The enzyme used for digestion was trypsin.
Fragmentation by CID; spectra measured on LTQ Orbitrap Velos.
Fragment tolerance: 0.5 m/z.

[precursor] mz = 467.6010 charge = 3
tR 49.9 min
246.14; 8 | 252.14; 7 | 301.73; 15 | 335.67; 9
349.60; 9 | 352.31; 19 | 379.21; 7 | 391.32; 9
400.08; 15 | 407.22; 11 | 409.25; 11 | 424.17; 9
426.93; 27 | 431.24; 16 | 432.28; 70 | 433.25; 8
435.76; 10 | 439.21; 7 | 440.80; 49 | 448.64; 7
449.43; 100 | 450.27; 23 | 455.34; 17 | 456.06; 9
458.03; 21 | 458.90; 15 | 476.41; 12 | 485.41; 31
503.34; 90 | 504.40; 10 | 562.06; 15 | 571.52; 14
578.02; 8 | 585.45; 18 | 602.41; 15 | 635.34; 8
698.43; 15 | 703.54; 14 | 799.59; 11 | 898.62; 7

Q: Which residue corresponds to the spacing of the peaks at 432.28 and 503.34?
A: The step is 71.06; alanine (A) has residue mass 71.04 and matches it.

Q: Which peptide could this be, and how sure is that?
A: LKEDVLTVAWAR - 0.99

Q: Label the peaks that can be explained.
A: 246.14 y2, 432.28 y3, 503.34 y4, 252.14 y4^2+, 602.41 y5, 301.73 y5^2+, 703.54 y6, 352.31 y6^2+, 585.45 b5, 698.43 b6, 799.59 b7, 898.62 b8, 485.41 b9^2+, 571.52 y10-H2O^2+, 391.32 b7-H2O^2+, 440.80 b8-H2O^2+, 476.41 b9-H2O^2+, 449.43 y8-H2O^2+ or b8^2+, 433.25 y3 M+1, 504.40 y4 M+1